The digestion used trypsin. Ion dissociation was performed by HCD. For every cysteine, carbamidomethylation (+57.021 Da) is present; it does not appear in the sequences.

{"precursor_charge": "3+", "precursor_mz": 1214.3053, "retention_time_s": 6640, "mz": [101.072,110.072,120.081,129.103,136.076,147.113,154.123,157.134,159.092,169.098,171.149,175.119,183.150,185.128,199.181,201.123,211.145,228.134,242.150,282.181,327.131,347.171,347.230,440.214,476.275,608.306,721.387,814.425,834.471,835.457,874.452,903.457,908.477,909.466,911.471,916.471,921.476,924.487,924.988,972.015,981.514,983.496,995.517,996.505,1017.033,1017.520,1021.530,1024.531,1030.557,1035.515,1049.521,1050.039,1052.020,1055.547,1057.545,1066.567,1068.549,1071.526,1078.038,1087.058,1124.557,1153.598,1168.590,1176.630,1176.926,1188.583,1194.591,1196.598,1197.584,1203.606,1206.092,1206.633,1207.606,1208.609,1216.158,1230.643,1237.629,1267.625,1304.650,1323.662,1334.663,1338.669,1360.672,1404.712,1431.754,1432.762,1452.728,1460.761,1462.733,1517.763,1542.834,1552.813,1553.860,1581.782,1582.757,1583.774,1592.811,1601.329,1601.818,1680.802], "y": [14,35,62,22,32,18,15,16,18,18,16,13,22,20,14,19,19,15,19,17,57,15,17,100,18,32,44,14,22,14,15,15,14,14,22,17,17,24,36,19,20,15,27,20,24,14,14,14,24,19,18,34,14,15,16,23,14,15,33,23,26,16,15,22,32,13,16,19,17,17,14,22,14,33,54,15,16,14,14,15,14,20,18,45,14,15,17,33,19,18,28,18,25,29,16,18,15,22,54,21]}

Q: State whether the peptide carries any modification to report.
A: The answer is no.

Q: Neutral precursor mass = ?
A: The neutral mass is 3639.894 Da, from (m/z − 1.00728) × 3.

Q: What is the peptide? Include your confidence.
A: LPNDPAIISNFSAAVVHTIVNETLESMTSLEVTK (very likely, 90%)

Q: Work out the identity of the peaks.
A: 147.11 is y1, 347.23 is y3, 476.28 is y4, 908.48 is y8, 995.52 is y9, 1124.56 is y10, 1237.63 is y11, 1338.67 is y12, 1581.78 is y14, 1360.67 is y25²⁺, 1460.76 is y27²⁺, 1552.81 is y29²⁺, 1601.33 is y30²⁺, 211.15 is b2, 440.21 is b4, 608.31 is b6, 721.39 is b7, 834.47 is b8, 924.49 is b18²⁺, 1030.56 is b20²⁺, 129.10 is y1-H2O, 1057.55 is y19-NH3²⁺, 1017.52 is b10-H2O, 1323.66 is b13-NH3, 1592.81 is b16-NH3, 972.02 is b19-H2O²⁺, 1517.76 is b29-H2O²⁺, 183.15 is a2, 1208.61 is parent-NH3³⁺, 242.15 is AAV internal, 282.18 is PAI internal, 327.13 is PND internal, 110.07 is immonium H, 120.08 is immonium F, 924.99 is b18²⁺ isotope, 1601.82 is y30²⁺ isotope

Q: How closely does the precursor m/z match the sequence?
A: Calc. m/z 1214.2975, error +6.4 ppm.

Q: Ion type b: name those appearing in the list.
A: b2, b4, b6, b7, b8, b18 and b20.

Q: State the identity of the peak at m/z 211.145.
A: The peak at m/z 211.145 is the ion b2, which here means the first 2 residues (LP), charge 1+.

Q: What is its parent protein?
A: A-kinase anchor protein 11 (AKAP11, Q9UKA4), residues 865 to 898.